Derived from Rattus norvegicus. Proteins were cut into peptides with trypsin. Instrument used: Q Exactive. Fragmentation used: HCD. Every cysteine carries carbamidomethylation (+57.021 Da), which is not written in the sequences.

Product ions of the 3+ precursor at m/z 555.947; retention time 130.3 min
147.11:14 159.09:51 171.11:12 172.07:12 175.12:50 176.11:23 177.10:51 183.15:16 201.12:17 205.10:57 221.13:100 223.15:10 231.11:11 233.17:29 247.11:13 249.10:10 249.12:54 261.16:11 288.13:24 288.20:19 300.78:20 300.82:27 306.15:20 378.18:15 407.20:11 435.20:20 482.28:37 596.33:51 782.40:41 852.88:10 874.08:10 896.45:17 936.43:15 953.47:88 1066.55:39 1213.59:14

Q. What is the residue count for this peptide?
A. Residues: 14.

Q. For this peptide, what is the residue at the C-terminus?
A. It is arginine (R).

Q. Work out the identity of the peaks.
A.
y1 +R	175.12
y2 +I	288.20
y4 +GH	482.28
y5 +N	596.33
y6 +W	782.40
y7 +N	896.45
y8 +G	953.47
y9 +L	1066.55
b2 +FG	205.10
b4-H2O	435.20
a2	177.10
internal-LG	171.11
internal-GN	172.07
internal-FT-CO	221.13
internal-FT-H2O	231.11
internal-FL-CO	233.17
internal-FT	249.12
internal-FL	261.16
internal-GFT-H2O	288.13
internal-GFT	306.15
W immonium	159.09

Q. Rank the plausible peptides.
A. FGFTFLGNWNGHIR
How sure: 0.98

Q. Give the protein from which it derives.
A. Phospholipid-transporting ATPase (Atp11c, D3ZFC5), residues 508 to 521.

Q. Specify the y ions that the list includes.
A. y1, y2, y4, y5, y6, y7, y8 and y9.